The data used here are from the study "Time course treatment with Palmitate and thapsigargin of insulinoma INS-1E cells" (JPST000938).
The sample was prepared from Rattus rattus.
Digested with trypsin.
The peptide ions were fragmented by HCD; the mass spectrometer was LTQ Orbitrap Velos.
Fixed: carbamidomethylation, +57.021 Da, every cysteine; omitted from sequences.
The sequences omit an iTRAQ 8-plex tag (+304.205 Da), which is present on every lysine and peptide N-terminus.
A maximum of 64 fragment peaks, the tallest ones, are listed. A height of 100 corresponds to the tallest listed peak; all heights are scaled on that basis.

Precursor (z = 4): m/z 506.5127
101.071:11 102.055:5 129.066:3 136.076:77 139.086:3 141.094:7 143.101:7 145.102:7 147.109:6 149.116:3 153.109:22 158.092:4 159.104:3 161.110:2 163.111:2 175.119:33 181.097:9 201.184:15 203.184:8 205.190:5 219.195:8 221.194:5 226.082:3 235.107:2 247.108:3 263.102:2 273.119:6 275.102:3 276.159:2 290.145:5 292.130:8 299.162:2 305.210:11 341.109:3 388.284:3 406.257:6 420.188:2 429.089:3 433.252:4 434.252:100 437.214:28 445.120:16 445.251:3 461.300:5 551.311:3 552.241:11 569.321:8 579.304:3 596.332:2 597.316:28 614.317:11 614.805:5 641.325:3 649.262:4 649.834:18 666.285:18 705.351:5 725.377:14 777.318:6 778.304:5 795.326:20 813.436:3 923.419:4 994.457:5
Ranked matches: {"EYQAKENDFDR": 0.99}
Modifications: only the fixed ones
Formula: C74[13C]14H135N23[15N]2O29
Error: -2.5 ppm
Share of listed intensity explained: 71%
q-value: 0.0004
Measured neutral mass: 2022.022 Da
Identified fragments: b1 (434.25) | immonium Y (136.08) | y1 (175.12) | y3 (437.21) | b2 (597.32) | y6 (795.33) | y5 (666.29) | y8++ (649.83) | b3 (725.38) | y7++ (614.32) | immonium Q (101.07) | intact tag (305.21) | y4 (552.24) | a2 (569.32) | YQ internal (292.13) | y6-H2O (777.32) | a1 (406.26) | y2-NH3 (273.12) | y2 (290.15) | immonium E (102.06) | y6-NH3 (778.30) | y9-NH3++ (705.35) | y5-NH3 (649.26) | y1-NH3 (158.09) | b2-H2O (579.30) | y8-NH3++ (641.33) | DF-CO internal (235.11) | DF internal (263.10) | y3-NH3 (420.19)